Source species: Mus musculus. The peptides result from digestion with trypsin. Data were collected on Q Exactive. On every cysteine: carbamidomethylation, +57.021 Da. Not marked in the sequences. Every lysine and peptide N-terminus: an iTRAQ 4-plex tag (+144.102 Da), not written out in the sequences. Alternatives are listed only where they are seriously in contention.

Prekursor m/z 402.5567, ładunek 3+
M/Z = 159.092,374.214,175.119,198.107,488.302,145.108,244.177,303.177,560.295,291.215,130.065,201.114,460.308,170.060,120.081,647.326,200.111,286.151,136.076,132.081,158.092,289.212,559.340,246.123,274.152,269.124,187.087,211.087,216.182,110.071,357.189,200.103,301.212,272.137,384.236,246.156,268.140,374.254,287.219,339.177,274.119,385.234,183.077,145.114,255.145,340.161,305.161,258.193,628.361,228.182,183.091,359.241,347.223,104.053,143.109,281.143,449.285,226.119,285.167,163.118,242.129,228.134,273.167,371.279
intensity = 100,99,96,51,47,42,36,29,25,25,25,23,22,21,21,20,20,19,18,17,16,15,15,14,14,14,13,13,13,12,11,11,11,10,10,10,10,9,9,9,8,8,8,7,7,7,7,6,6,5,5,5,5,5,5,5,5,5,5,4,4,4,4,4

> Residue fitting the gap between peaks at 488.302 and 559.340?
Subtraction gives 71.038, which matches the residue mass of alanine (A) (71.037).

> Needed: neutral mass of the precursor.
Evaluating 3 × (m/z − 1.00728) gives 1204.648 Da.

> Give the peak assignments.
y1 +R = 175.119 | y2 +Q = 303.177 | y3 +A = 374.214 | y4 +W = 560.295 | y5 +S = 647.326 | b1 +V = 244.177 | b3 +ML = 488.302 | b4 +A = 559.340 | y1-NH3 = 158.092 | y2-H2O = 285.167 | y2-NH3 = 286.151 | y3-NH3 = 357.189 | y4-NH3++ = 272.137 | b5-H2O = 628.361 | a1 = 216.182 | a2 = 347.223 | a3 = 460.308 | int AQ = 200.103 | int SW-CO = 246.123 | int SW = 274.119 | immonium M = 104.053 | immonium W = 159.092 | tag ion = 145.108

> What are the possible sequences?
#1 VMLASWAQR | 0.99

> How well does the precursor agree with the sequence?
The expected m/z is 402.5576, making the error -2.1 ppm.

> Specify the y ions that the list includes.
y1, y2, y3, y4 and y5.